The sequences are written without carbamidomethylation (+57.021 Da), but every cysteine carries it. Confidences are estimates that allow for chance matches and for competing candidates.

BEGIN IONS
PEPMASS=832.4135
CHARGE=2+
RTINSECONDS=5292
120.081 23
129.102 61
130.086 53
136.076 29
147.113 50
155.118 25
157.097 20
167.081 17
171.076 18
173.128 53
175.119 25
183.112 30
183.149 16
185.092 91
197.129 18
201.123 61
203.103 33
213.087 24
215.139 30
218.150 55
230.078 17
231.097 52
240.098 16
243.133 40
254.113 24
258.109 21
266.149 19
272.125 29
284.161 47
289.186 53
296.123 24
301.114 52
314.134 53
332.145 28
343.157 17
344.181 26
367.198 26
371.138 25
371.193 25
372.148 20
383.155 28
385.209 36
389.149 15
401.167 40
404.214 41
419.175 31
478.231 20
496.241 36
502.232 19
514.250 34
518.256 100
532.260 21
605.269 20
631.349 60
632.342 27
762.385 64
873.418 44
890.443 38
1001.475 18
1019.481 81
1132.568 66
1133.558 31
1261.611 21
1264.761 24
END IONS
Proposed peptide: LSTTEIEQMINDAAK (almost certain)
Mods: none; Explained intensity: 75%; Bonds covered: 12 of 14; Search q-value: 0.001; Organism: Aspergillus fumigatus; Observed mass: 1662.812 Da; Stretches of unproven order: L1-S2
Fragment assignments: 129.102 -> y(1)-18, 130.086 -> y(1)-17, 147.113 -> y(1), 173.128 -> a(2), 183.112 -> b(2)-18, 185.092 -> internal TT-18, 201.123 -> b(2), 203.103 -> internal TT, 213.087 -> internal TE-18, 215.139 -> internal EI-28, 218.150 -> y(2), 230.078 -> internal ND, 231.097 -> internal TE, 240.098 -> internal EQ-18, 243.133 -> internal EI, 258.109 -> internal EQ, 284.161 -> b(3)-18, 289.186 -> y(3), 301.114 -> internal NDA, 314.134 -> internal TTE-18, 332.145 -> internal TTE, 344.181 -> internal TEI, 371.138 -> internal EQM-18, 371.193 -> internal IEQ, 372.148 -> internal NDAA, 385.209 -> b(4)-18, 389.149 -> internal EQM, 404.214 -> y(4), 419.175 -> internal STTE, 502.232 -> internal IEQM, 514.250 -> b(5)-18, 518.256 -> y(5), 532.260 -> b(5), 631.349 -> y(6), 762.385 -> y(7), 873.418 -> y(8)-17, 890.443 -> y(8), 1001.475 -> y(9)-18, 1019.481 -> y(9), 1132.568 -> y(10), 1261.611 -> y(11)

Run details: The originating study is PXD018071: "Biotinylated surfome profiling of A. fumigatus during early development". Species: Aspergillus fumigatus CEA10. Recorded for this sample: strain: CEA10; extract: SDS buffer extract. Digestion of the proteins employed trypsin. For these measurements the instrument was Q Exactive HF.